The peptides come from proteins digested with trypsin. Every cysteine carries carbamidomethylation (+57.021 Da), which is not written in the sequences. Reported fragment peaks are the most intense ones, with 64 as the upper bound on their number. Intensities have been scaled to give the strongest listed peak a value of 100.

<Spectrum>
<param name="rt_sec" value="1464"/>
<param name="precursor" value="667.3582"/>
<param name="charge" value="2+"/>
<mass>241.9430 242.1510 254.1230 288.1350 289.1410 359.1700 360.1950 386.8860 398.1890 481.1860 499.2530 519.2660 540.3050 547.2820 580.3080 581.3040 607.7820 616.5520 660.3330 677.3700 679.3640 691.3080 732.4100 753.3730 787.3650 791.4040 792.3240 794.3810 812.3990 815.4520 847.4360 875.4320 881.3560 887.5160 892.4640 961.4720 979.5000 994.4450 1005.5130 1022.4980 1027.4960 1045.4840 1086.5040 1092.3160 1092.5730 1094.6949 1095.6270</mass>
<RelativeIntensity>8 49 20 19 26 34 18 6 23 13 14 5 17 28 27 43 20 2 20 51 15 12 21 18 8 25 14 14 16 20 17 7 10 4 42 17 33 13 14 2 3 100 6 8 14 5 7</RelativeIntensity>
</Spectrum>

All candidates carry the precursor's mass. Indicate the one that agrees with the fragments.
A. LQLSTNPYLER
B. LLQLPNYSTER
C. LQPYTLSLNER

Answer A: LQLSTNPYLER.

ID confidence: firm, 99%
Fragment matches: y4 (580.31), y5 (677.37), y6 (791.40), y7 (892.46), y8 (979.50), y9 (1092.57), b2 (242.15), y5-NH3 (660.33), y7-NH3 (875.43), y8-H2O (961.47)